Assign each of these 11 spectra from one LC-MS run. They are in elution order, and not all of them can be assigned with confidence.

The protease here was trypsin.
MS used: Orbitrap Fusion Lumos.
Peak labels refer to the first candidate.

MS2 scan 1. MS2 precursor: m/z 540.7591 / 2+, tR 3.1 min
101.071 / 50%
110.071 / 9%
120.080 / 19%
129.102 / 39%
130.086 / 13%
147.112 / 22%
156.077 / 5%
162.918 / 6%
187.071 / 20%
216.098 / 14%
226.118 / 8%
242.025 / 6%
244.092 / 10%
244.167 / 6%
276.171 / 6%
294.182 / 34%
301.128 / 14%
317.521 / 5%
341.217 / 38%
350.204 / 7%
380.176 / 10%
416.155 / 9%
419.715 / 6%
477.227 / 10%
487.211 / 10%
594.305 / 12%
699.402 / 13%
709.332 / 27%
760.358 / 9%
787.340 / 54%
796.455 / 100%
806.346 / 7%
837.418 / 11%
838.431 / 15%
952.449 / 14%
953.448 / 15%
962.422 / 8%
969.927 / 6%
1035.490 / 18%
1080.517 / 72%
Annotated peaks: no ion series assigned
Proposed peptide: no reliable match

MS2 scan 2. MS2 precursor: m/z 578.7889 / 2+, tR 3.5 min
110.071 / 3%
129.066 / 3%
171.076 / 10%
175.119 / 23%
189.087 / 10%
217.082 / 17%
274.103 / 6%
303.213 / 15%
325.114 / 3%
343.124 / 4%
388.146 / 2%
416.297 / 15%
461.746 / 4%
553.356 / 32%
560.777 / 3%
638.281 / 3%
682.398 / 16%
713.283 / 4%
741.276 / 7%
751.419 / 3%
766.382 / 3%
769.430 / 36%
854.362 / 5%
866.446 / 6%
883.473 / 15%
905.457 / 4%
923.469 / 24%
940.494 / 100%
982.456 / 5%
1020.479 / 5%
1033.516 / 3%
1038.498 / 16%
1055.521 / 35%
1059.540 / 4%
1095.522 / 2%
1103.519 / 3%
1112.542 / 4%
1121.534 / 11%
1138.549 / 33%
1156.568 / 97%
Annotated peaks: no ion series assigned
Proposed peptide: no confident match

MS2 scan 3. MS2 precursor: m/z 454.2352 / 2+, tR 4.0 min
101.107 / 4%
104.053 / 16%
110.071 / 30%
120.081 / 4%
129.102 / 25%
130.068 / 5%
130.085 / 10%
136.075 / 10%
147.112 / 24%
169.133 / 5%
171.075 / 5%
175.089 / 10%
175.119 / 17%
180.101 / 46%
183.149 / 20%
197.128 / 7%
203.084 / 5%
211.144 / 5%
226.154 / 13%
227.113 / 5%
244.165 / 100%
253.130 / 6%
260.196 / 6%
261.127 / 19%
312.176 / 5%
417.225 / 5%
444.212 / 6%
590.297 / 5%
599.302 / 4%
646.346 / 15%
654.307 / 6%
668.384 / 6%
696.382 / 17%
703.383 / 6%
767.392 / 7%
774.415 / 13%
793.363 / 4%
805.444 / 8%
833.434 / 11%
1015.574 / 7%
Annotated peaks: no ion series assigned
Proposed peptide: unknown

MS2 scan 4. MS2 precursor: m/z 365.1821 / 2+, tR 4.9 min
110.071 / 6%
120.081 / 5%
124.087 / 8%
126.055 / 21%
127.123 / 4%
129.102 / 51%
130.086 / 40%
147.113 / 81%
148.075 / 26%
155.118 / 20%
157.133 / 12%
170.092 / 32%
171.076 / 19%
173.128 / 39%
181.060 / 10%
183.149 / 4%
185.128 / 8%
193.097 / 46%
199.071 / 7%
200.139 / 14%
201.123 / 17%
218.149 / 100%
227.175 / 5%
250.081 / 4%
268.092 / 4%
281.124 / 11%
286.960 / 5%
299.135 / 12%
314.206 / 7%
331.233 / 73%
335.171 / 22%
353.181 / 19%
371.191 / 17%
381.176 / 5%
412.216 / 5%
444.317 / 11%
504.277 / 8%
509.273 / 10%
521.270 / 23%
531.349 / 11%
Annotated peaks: no ion series assigned
Proposed peptide: not identified

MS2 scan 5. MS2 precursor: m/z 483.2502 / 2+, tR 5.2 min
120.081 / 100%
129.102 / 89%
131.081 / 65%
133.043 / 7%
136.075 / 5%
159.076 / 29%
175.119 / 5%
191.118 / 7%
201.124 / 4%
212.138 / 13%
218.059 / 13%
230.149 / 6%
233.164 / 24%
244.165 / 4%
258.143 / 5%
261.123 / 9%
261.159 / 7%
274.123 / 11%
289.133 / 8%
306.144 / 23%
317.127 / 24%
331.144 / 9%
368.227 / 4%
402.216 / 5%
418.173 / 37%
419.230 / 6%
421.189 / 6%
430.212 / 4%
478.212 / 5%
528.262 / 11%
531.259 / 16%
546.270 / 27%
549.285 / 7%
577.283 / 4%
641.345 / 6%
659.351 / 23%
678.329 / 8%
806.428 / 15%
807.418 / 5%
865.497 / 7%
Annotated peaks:
807.42	y6
159.08	b2 +AS
258.14	b3 +V
418.17	b4 +C[Carbamidomethyl]
546.27	b5 +K
659.35	b6 +L
129.10	y1-H2O
289.13	y2-H2O
402.22	y3-H2O
528.26	b5-H2O
641.35	b6-H2O
131.08	a2
230.15	a3
133.04	imm(C(cam))
Proposed peptide: ASVC[Carbamidomethyl]KLC[Carbamidomethyl]K [more likely than not, 65%] or something else [less likely, 35%]

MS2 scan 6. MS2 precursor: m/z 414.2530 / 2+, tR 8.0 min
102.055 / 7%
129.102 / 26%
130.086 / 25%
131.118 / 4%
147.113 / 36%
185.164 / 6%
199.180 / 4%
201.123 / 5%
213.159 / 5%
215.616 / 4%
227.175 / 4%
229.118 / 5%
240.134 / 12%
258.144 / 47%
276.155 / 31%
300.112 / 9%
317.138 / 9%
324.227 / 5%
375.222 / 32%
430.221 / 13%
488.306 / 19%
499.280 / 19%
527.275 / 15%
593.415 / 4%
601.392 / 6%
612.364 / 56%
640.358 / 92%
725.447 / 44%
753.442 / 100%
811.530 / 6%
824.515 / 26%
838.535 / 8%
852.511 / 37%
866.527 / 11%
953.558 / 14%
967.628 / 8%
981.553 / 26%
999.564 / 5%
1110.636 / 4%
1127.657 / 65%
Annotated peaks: no ion series assigned
Proposed peptide: no peptide assigned

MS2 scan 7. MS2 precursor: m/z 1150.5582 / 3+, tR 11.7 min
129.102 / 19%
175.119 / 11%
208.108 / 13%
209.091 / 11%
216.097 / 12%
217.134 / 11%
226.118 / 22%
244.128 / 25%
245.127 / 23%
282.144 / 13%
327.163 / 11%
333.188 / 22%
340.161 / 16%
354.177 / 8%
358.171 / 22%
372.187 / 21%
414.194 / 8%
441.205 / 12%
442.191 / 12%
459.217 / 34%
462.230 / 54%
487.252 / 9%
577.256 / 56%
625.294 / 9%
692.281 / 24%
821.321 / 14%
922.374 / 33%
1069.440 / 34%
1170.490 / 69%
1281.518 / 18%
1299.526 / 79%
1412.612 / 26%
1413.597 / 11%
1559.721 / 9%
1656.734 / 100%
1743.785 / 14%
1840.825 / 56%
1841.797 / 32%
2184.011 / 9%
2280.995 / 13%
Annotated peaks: no ion series assigned
Proposed peptide: unknown
A peptide near this m/z would explain some peaks: DKNTPSPFIETFTEDDEASR (2+, m/z 1150.02): y1 175.12, b2 244.13, y3 333.19, b3 358.17, b4 459.22, y4 462.23, y5 577.26, y6 692.28, y8 922.37, y9 1069.44, y10 1170.49, y11 1299.53, y12 1412.61, y14 1656.73, y16 1840.83, y19 2184.01

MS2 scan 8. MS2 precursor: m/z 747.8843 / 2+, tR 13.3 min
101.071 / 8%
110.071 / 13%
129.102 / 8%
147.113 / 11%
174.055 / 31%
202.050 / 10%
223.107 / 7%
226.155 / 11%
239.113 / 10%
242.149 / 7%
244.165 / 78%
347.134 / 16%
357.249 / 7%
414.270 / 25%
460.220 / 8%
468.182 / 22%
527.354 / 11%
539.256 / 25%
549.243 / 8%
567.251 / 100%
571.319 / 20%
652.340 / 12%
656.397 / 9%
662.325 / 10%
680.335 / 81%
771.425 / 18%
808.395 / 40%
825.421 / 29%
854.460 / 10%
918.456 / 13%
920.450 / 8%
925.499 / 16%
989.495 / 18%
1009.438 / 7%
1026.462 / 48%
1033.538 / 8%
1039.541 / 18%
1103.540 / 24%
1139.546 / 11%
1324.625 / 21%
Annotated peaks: no ion series assigned
Proposed peptide: none found

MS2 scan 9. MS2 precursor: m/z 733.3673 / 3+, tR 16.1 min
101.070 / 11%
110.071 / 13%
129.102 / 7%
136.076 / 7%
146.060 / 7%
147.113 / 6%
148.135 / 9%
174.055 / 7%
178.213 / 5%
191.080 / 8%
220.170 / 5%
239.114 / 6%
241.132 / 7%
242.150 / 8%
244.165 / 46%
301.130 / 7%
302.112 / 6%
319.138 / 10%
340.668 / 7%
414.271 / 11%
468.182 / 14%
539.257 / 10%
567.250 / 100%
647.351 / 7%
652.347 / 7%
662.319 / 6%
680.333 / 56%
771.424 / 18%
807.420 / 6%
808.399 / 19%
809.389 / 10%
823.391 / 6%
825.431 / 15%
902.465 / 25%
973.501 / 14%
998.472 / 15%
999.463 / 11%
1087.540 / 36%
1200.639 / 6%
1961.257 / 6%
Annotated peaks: no ion series assigned
Proposed peptide: unassigned

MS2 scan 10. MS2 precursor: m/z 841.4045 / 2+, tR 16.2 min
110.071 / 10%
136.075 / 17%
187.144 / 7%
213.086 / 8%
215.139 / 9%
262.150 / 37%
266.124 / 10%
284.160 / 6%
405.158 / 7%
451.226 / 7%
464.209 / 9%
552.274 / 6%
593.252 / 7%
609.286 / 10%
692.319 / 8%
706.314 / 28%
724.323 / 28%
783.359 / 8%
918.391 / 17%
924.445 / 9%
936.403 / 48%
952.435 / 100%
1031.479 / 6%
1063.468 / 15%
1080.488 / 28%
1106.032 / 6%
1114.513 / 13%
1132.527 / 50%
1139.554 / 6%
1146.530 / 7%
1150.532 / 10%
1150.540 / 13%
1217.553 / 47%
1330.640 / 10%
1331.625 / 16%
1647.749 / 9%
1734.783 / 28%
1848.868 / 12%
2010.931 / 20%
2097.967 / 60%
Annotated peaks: no ion series assigned
Proposed peptide: unknown

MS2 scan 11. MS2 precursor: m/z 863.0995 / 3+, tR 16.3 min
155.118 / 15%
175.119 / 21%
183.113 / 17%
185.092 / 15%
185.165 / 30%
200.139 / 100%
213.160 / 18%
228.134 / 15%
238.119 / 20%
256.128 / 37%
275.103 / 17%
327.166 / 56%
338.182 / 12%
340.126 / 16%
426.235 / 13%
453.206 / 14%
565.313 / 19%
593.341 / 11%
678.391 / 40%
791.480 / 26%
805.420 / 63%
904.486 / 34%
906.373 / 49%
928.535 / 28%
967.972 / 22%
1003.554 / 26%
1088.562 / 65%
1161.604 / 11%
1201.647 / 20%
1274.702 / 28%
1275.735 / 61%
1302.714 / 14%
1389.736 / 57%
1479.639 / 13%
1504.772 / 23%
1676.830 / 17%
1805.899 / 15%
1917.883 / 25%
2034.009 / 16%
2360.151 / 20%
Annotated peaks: no ion series assigned
Proposed peptide: unassigned